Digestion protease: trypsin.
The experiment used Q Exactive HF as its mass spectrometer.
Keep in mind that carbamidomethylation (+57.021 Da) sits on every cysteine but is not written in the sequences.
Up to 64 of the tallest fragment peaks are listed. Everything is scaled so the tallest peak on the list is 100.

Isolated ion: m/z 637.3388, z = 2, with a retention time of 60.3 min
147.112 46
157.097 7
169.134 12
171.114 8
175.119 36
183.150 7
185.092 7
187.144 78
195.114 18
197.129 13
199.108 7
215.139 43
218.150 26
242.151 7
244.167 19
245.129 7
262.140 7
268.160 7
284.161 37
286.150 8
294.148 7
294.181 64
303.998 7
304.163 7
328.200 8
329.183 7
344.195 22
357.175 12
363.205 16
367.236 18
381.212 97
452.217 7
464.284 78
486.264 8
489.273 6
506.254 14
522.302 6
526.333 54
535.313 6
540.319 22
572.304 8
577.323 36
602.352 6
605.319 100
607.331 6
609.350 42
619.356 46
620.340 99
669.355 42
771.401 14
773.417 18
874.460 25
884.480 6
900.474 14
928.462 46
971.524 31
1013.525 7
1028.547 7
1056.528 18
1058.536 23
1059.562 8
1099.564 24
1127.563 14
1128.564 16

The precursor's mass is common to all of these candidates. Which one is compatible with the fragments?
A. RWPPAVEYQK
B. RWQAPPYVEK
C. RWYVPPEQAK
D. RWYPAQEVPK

Result: C, RWYVPPEQAK.

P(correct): 99%
Annotation: 147.112 = y1 | 218.150 = y2 | 294.181 = internal VPP | 328.200 = y3-H2O | 329.183 = y3-NH3 | 452.217 = internal PPEQ | 506.254 = b3 | 572.304 = y5 | 577.323 = a4 | 605.319 = b4 | 669.355 = y6 | 900.474 = a7 | 928.462 = b7 | 1056.528 = b8 | 1099.564 = y9-H2O | 1127.563 = b9 | 1128.564 = b9 iso1